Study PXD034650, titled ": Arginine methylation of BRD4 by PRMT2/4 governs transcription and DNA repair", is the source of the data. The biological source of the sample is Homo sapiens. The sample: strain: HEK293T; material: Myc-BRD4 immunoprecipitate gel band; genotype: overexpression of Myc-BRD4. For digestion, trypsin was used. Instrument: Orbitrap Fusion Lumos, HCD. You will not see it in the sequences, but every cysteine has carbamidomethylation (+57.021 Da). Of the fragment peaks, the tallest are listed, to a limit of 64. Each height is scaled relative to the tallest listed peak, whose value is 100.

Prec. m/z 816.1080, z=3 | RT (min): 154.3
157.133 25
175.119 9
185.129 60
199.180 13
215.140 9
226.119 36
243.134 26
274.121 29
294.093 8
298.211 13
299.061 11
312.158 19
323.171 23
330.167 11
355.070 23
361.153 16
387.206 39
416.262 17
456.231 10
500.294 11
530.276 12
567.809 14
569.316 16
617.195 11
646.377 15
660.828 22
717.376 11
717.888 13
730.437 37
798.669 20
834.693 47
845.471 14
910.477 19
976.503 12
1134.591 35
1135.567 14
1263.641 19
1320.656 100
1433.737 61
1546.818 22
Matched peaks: 175.119 y1, 416.262 y3, 730.437 y5, 845.471 y6, 1134.591 y9, 567.809 y9^2, 1263.641 y10, 1320.656 y11, 660.828 y11^2, 1433.737 y12, 717.376 y12^2, 1546.818 y13, 910.477 y15^2, 185.129 b2, 298.211 b3, 157.133 a2, 215.140 LE-CO internal, 243.134 LE internal, 274.121 IC internal, 312.158 LES-H2O internal, 330.167 LES internal, 361.153 SIC internal, 387.206 ICL internal, 500.294 ICLL internal
Potential peptides:
1. LALESICLLLGESTTDWKQIR, probability 99%
Modified residues: only the fixed ones
Matched intensity: 69%
Backbone bonds with an ion: 12 of 20
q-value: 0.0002
Species: Homo sapiens
Neutral mass: 2445.302 Da